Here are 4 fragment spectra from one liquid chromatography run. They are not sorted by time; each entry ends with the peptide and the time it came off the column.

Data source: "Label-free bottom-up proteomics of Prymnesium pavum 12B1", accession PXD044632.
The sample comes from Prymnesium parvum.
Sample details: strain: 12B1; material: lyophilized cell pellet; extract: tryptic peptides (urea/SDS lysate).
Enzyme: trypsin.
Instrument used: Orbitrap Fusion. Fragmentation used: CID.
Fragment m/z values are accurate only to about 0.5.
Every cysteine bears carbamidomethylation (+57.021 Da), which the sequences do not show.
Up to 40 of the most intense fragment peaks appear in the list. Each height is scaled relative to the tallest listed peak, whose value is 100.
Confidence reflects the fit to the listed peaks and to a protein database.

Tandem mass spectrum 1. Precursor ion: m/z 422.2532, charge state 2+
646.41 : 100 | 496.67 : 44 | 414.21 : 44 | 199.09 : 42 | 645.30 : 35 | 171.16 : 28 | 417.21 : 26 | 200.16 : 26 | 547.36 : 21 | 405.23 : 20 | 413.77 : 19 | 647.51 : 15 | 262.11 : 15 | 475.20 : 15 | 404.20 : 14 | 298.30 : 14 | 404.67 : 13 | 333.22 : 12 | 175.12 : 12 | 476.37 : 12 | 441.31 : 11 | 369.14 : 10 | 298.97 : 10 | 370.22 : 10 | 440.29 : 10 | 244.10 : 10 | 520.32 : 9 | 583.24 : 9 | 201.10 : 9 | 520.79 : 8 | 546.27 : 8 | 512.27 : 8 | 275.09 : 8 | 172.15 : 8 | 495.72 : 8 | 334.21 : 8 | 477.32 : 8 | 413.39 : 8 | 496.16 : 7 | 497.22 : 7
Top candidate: VVVAAAASR
Probability: 0.99
Fragment annotation: 171.16 a2 | 175.12 y1 | 199.09 b2 | 244.10 y2-H2O | 262.11 y2 | 298.30 b3 | 333.22 y3 | 369.14 b4 | 404.20 y4 | 413.39 parent-H2O²⁺ | 414.21 parent-NH3²⁺ | 440.29 b5 | 475.20 y5 | 546.27 y6 | 645.30 y7
Recorded at 20.7 min

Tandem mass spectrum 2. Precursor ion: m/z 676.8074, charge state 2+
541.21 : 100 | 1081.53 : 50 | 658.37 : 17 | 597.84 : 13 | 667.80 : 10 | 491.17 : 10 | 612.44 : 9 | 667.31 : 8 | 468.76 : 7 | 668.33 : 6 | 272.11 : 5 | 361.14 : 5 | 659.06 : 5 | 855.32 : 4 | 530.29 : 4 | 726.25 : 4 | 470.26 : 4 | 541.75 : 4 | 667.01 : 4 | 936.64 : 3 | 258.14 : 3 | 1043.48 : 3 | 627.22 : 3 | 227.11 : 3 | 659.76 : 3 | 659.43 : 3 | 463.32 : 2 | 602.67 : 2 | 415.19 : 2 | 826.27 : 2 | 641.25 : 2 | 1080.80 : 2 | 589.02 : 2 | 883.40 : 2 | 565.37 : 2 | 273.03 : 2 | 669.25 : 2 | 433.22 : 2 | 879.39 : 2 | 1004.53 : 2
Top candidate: SALPEEGQACYK
Probability: 0.99
Fragment annotation: 272.11 b3 | 541.21 y4 | 597.84 y10²⁺ | 627.22 b6 | 667.80 parent-H2O²⁺ | 669.25 y5 | 726.25 y6 | 855.32 y7 | 883.40 b9 | 1043.48 b10 | 1081.53 y9
Recorded at 43.7 min

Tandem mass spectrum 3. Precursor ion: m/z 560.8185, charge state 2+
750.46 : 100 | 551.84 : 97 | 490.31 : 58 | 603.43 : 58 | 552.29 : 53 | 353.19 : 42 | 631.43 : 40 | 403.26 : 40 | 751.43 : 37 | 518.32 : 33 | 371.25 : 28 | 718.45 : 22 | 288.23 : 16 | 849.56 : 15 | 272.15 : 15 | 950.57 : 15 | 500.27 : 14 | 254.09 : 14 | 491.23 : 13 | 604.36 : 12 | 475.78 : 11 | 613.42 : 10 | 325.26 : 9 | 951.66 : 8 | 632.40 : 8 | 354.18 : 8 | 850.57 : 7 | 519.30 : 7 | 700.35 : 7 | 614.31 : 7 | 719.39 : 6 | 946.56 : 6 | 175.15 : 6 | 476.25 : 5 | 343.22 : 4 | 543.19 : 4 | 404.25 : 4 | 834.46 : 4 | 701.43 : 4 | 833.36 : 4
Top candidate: GLTVFISDLR
Probability: 0.99
Fragment annotation: 175.15 y1 | 254.09 b3-H2O | 272.15 b3 | 288.23 y2 | 343.22 a4 | 353.19 b4-H2O | 354.18 b4-H2O 13C | 371.25 b4 | 403.26 y3 | 404.25 y3 13C | 475.78 y8²⁺ | 490.31 y4 | 491.23 y4 13C | 500.27 b5-H2O | 518.32 b5 | 519.30 b5 13C | 551.84 parent-H2O²⁺ | 603.43 y5 | 604.36 y5 13C | 613.42 b6-H2O | 631.43 b6 | 632.40 b6 13C | 700.35 b7-H2O | 718.45 b7 | 719.39 b7 13C | 750.46 y6 | 751.43 y6 13C | 833.36 b8 | 849.56 y7 | 850.57 y7 13C | 946.56 b9 | 950.57 y8 | 951.66 y8 13C
Recorded at 97.8 min

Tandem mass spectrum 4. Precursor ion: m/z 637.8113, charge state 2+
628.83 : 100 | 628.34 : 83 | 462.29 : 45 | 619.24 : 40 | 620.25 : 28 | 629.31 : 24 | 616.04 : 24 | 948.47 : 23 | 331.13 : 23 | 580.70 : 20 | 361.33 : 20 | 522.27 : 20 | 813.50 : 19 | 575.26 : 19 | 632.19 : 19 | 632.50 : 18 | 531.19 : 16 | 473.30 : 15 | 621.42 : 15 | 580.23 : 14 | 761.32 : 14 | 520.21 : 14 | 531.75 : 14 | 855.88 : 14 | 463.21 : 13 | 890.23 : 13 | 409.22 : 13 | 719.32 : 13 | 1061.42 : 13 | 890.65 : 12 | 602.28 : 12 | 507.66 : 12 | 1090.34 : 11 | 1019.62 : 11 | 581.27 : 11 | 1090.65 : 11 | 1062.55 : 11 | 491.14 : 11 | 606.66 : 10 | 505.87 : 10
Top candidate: LAAEEEGITGER
Probability: 0.99
Fragment annotation: 361.33 y3 | 462.29 y4 | 463.21 y4 13C | 575.26 y5 | 628.83 parent-H2O²⁺ | 632.19 y6 | 761.32 y7 | 813.50 b8 | 890.65 y8 | 1019.62 y9 | 1090.34 y10
Recorded at 43.3 min